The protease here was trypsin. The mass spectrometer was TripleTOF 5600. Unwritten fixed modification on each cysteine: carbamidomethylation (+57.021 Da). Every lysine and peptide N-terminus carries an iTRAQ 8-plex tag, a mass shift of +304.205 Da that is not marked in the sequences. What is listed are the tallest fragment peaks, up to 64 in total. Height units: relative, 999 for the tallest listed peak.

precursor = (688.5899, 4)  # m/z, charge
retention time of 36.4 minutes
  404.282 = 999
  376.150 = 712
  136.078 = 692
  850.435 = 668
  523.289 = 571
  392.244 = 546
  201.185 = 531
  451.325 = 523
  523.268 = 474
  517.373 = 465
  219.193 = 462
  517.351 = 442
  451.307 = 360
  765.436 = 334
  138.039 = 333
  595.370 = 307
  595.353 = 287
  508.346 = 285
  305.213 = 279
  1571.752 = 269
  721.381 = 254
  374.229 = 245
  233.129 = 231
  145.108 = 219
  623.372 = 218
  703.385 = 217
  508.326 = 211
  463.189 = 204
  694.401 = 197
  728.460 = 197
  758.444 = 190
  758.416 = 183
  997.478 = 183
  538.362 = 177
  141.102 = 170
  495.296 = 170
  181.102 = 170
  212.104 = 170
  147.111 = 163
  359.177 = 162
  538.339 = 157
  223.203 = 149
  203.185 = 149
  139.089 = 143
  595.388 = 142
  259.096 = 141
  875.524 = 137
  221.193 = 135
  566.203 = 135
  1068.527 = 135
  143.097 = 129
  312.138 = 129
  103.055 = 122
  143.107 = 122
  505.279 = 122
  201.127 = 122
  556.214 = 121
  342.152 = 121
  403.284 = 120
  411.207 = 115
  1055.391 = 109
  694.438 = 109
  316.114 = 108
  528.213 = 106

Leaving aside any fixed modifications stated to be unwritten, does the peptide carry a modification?
No modifications to list.

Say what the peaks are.
ion	m/z
imm. Y	136.078
cleaved tag	305.213
internal-AED	316.114
internal-PYD	376.150
b1	392.244
y1	451.325
a2	495.296
b2-H2O	505.279
y2	508.346
b2	523.289
y3	623.372
y4	694.401
b4-H2O	703.385
b4	721.381
y5	765.436
b5	850.435
b6	997.478
b7	1068.527

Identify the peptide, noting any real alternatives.
* SMPTEFAEDSPYDLVAADGK (confidence 0.99)

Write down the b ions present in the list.
b1, b2, b4, b5, b6 and b7.

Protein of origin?
SGNH hydrolase-type esterase domain-containing protein (Ahy_B10g102664, A0A444X297), residues 220 to 239; it is shared, with other genes numbering 1.

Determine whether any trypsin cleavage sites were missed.
Zero.